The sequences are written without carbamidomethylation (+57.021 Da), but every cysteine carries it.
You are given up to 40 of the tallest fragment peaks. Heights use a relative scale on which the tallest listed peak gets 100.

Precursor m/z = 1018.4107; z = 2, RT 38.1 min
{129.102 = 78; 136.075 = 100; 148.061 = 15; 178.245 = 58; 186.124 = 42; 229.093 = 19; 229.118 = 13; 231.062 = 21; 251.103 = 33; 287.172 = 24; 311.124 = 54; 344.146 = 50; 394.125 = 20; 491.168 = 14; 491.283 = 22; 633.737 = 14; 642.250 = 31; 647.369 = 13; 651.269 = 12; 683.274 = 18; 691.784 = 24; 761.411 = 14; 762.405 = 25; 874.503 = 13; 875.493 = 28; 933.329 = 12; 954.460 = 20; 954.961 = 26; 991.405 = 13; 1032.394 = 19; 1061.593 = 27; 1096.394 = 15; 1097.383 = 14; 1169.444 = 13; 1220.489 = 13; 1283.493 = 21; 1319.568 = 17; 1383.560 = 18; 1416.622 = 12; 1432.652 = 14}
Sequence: TGKPMM[Oxidation]DM[Oxidation]MNNVIDDYE (prob. 25%); or TGKPM[Oxidation]MDM[Oxidation]MNNVIDDYE (prob. 20%); or TGKPMMDM[Oxidation]M[Oxidation]NNVIDDYE (prob. 15%); or TGKPM[Oxidation]M[Oxidation]DMMNNVIDDYE (prob. 10%)
Ion assignments under the best match: y(1) (148.061), y(2) (311.124), b(3) (287.172), b(10) (1169.444), b(11) (1283.493), b(11)^2 (642.250), b(12)^2 (691.784), b(9)-CH4SO (991.405), b(11)-NH3^2 (633.737), b(12)-NH3^2 (683.274), internal-IDD (344.146), internal-DDY (394.125), imm Y (136.075)

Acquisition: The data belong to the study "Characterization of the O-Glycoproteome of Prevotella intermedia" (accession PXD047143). Sample from Prevotella intermedia ATCC 25611 = DSM 20706. Cells lysed and fractionated; SDS-PAGE into 12 gel segments, in-gel trypsin digestion; Dionex UHPLC with Orbitrap Fusion Lumos, FAIMS, HCD/CID/ETD/EThcD. The sample: strain: ATCC 25611. The proteins were cleaved with trypsin. The mass spectrometer used was Orbitrap Fusion Lumos, with HCD as the fragmentation method.